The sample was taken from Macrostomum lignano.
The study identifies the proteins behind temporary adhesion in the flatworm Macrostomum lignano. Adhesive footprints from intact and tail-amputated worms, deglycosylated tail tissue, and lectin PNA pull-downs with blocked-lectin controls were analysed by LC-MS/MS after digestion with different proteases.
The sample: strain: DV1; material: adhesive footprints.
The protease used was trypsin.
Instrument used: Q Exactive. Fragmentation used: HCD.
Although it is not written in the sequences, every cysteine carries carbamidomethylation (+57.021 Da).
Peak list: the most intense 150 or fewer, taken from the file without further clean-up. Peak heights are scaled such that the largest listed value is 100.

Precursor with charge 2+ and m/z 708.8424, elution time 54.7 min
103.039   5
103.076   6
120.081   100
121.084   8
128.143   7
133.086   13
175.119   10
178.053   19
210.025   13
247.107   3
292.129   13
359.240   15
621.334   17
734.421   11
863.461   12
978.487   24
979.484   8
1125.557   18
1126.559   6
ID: SGFFDELFDALR (0.99)
Modified residues: none; Chemical formula: C66H93N15O20; Calculated mass: 1415.6721 Da; Precursor mass error: -1.3 ppm; Explained intensity: 79%; Bond coverage: 7 of 11; Order not fixed by the main ion series: S1-F3, F8-D9, A10-L11
Annotated peaks:
* 120.081 = immonium F
* 121.084 = immonium F iso1
* 175.119 = y1
* 292.129 = b3
* 359.240 = y3
* 621.334 = y5
* 734.421 = y6
* 863.461 = y7
* 978.487 = y8
* 979.484 = y8 iso1
* 1125.557 = y9
* 1126.559 = y9 iso1